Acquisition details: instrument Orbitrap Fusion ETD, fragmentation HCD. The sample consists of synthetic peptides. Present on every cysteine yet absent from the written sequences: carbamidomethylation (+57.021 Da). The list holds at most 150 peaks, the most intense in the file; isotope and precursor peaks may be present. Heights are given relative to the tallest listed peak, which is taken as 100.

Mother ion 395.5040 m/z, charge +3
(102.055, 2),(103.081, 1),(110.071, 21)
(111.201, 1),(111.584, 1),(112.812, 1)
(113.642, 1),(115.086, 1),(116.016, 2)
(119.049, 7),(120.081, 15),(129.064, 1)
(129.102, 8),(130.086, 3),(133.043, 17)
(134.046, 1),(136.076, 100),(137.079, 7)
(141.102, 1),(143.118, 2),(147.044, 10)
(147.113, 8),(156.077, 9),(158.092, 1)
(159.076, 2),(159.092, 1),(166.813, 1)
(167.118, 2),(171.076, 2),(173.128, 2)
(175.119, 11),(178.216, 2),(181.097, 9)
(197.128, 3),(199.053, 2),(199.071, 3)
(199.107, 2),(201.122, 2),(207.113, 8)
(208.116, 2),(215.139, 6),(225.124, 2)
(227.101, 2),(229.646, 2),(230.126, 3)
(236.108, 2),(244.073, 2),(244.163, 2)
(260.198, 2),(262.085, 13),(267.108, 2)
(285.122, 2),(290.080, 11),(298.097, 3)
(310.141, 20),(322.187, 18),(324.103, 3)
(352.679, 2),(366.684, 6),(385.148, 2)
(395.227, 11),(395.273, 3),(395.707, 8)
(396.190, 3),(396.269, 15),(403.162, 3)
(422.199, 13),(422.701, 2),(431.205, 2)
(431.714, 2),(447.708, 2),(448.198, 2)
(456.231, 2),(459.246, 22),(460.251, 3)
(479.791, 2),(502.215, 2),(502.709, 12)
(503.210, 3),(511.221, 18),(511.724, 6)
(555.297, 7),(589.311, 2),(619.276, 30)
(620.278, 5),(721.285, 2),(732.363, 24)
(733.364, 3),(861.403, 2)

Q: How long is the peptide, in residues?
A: Its length is 8 residues.

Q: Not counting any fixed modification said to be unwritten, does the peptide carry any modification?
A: Negative.

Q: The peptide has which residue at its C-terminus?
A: R, that is, arginine.

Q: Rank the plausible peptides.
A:
  YCELCHFR: secure

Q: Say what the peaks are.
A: 102.055 [E immonium]; 110.071 [H immonium]; 120.081 [F immonium]; 133.043 [C(cam) immonium]; 134.046 [C(cam) immonium iso1]; 136.076 [Y immonium]; 137.079 [Y immonium iso1]; 158.092 [y1-NH3]; 175.119 [y1]; 230.126 [y3++]; 262.085 [CE-CO internal]; 290.080 [CE internal]; 298.097 [CH internal]; 310.141 [y4++]; 322.187 [y2]; 324.103 [b2]; 366.684 [y5++]; 385.148 [CEL-H2O internal]; 403.162 [CEL internal]; 422.199 [y6-H2O++]; 422.701 [y6-H2O++ iso1]; 431.205 [y6++]; 431.714 [y6++ iso1]; 459.246 [y3]; 460.251 [y3 iso1]; 502.215 [y7-H2O++]; 502.709 [y7-NH3++]; 503.210 [y7-NH3++ iso1]; 511.221 [y7++]; 511.724 [y7++ iso1]; 619.276 [y4]; 620.278 [y4 iso1]; 732.363 [y5]; 733.364 [y5 iso1]; 861.403 [y6]